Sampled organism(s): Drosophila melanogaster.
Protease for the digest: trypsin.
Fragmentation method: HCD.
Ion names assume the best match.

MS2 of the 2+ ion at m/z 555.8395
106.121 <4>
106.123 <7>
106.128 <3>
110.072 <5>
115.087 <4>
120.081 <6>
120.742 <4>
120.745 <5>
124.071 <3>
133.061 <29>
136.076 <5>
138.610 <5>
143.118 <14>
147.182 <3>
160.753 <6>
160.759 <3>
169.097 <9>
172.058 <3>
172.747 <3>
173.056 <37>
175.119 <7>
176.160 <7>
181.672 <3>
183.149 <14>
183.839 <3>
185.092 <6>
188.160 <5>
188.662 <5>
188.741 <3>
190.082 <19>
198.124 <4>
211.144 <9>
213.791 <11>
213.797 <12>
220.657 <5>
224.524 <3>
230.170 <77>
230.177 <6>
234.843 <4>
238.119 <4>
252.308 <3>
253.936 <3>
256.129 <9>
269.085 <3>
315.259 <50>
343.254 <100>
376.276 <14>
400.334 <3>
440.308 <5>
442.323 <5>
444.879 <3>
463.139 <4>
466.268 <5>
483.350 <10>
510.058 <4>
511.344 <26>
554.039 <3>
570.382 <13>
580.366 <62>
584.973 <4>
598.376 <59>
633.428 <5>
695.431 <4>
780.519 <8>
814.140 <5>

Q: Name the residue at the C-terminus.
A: Asparagine, N.

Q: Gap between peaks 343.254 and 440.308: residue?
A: The residue matching the gap of 97.054 is proline (P), residue mass 97.053.

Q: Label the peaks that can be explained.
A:
343.254 b1
230.170 tag ion
580.366 b4-H2O
598.376 b4
315.259 a1
173.056 y2-NH3
133.061 y1
511.344 b3
190.082 y2
183.149 internal PI-CO
570.382 a4
483.350 a3
169.097 internal PA
256.129 internal PAS
211.144 internal PI
185.092 internal SP
440.308 b2
466.268 internal PASPI
238.119 internal PAS-H2O
695.431 b5

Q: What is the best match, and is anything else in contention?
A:
* (+229.16)-IPASPIIGN - high, 99%

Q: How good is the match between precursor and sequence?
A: The computed m/z is 555.8397; the error is therefore -0.3 ppm.

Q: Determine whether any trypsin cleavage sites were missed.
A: None present.

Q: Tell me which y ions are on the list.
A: y1 and y2.